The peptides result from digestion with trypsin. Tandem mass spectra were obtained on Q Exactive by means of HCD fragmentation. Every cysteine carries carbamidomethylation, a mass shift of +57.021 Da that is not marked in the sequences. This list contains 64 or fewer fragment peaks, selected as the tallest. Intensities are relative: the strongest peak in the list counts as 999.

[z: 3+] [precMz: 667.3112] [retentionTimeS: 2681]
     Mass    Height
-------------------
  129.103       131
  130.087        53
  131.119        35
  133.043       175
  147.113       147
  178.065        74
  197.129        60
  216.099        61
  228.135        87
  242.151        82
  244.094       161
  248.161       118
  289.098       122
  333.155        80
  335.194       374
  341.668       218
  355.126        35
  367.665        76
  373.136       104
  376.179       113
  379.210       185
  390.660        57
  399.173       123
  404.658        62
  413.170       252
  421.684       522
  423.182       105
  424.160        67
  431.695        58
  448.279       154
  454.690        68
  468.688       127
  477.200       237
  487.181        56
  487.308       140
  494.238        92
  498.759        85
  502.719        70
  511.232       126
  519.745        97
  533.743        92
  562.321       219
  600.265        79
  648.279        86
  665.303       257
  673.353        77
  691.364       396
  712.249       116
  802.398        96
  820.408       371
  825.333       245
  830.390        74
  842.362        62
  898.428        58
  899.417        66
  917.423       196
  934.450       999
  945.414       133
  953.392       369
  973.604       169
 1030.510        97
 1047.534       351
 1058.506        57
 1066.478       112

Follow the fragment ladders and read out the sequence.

The precursor ion (m/z 667.3112, charge 3+) has a neutral mass of 1998.912 Da.

Start at 19.018 (water plus a proton) and follow the y series from the C-terminus:
y1 147.113: +128.095 = K
y2 248.161: +101.048 = T
y3 335.194: +87.033 = S
y4 448.279: +113.085 = L/I
y5 562.321: +114.042 = N
y6 691.364: +129.043 = E
y7 820.408: +129.044 = E
y8 934.450: +114.042 = N
y9 1047.534: +113.084 = L/I
Step from the last y ion to MH+: 952.39 = residues left unassigned

The b series goes from the N-terminus, and its starting value is a proton (1.007):
b2 242.151: +241.144 = a gap (could be L/I + Q, in either order)
b3 379.210: +137.059 = H
b4 494.238: +115.028 = perhaps D
b6 665.303: +171.065 = a gap (could be G + N, in either order)
b7 825.333: +160.030 = C(+57.02)
b8 953.392: +128.059 = Q
b9 1066.478: +113.086 = L/I

Result: (241.144 Da)H(115.028 Da)(171.065 Da)CQLNEENLSTK, incomplete where a mass is shown. Read L as L or I.

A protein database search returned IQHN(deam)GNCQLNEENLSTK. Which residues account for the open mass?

The gap of 241.144 is IQ, calculated 241.143.
The gap of 115.028 is N(deam), calculated 115.027.
The gap of 171.065 is GN, calculated 171.064.
The whole peptide comes to 1998.907 Da, against 1998.912 measured.

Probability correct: 98%
Fragment ions:
m/z 129.10: y1-H2O
m/z 130.09: y1-NH3
m/z 133.04: imm. C(cam)
m/z 147.11: y1
m/z 216.10: int NE-CO
m/z 228.14: int LN
m/z 242.15: b2
m/z 244.09: int NE
m/z 248.16: y2
m/z 289.10: int CQ
m/z 333.16: b6++
m/z 335.19: y3
m/z 355.13: int NEE-H2O
m/z 373.14: int NEE
m/z 379.21: b3
m/z 404.66: b7-NH3++
m/z 413.17: b7++
m/z 424.16: int HN(deam)GN
m/z 448.28: y4
m/z 468.69: b8-NH3++
m/z 477.20: b8++
m/z 487.18: int NEEN
m/z 494.24: b4
m/z 533.74: b9++
m/z 562.32: y5
m/z 648.28: b6-NH3
m/z 665.30: b6
m/z 673.35: y6-H2O
m/z 691.36: y6
m/z 802.40: y7-H2O
m/z 820.41: y7
m/z 825.33: b7
m/z 917.42: y8-NH3
m/z 934.45: y8
m/z 953.39: b8
m/z 1030.51: y9-NH3
m/z 1047.53: y9
m/z 1066.48: b9